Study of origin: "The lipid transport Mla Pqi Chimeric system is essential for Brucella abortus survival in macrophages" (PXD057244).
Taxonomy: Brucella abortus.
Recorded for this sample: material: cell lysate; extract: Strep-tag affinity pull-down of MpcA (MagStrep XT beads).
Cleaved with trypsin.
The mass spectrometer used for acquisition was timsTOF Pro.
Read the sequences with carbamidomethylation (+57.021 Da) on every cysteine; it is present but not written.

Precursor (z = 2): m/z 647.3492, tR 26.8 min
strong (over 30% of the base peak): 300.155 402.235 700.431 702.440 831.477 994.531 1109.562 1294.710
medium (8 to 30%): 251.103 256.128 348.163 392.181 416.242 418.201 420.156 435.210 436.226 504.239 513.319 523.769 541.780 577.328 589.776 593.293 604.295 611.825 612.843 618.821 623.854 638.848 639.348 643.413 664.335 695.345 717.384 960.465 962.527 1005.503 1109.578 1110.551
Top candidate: ALDYMGLKPGTK, firm, 99%
Chemical formula: C58H96N14O17S | Calculated monoisotopic mass: 1292.6799 Da | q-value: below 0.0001 | Protein: 3-isopropylmalate dehydratase large subunit (leuC, Q57AZ0) | Residues: 325-336 | Taxon: Brucella abortus | Measured neutral mass: 1292.684 Da
Interpreted peaks:
402.235: y4
643.413: y6
700.431: y7
831.477: y8
416.242: y8^2
994.531: y9
1109.562: y10
611.825: y11^2
300.155: b3
523.769: b10^2
256.128: internal-PGT
392.181: internal-LDY